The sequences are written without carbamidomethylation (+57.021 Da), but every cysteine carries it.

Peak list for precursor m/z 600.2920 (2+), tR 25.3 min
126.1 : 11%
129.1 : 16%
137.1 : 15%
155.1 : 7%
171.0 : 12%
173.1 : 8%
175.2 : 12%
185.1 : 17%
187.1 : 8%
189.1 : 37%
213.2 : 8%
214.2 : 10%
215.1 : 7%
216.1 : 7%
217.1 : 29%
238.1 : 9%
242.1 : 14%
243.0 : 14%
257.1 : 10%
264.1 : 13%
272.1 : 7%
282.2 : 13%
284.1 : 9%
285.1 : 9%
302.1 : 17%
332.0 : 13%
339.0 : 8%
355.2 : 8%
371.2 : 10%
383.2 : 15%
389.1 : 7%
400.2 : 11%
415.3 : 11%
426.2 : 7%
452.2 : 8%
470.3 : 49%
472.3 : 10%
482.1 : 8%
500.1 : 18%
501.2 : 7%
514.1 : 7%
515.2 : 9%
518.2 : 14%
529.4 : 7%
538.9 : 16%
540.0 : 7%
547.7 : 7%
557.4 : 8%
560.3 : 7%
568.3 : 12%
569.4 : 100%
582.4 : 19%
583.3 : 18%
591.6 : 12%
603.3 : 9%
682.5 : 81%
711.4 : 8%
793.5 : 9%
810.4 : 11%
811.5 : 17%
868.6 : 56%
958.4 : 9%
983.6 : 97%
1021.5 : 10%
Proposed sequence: SEDGEIVSTPR(+10)
ID confidence: 99%
PTMs: a heavy SILAC label on R11
Molecular formula: C42[13C]6H80N10[15N]4O21
Explained intensity: 59%
Bonds covered: 9 of 10
Protein match: Nuclear pore complex protein Nup160 (NUP160, Q12769)
Protein positions: 949-959
Protein's organism: Homo sapiens
Order not fixed by the main ion series: S1-E2
Interpreted peaks: 185.1 = y1 | 282.2 = y2 | 383.2 = y3 | 470.3 = y4 | 569.4 = y5 | 682.5 = y6 | 811.5 = y7 | 868.6 = y8 | 983.6 = y9 | 217.1 = b2 | 332.0 = b3 | 389.1 = b4 | 518.2 = b5 | 264.1 = y2-H2O | 793.5 = y7-H2O | 371.2 = b4-H2O | 500.1 = b5-H2O | 189.1 = a2 | 603.3 = a6 | 591.6 = prec-H2O^2 | 501.2 = b5-H2O 13C

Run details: Sample: Homo sapiens. The protease here was trypsin. These are HCD spectra acquired on Orbitrap Ascend. Low-resolution MS/MS; allow 0.5 m/z on fragment masses.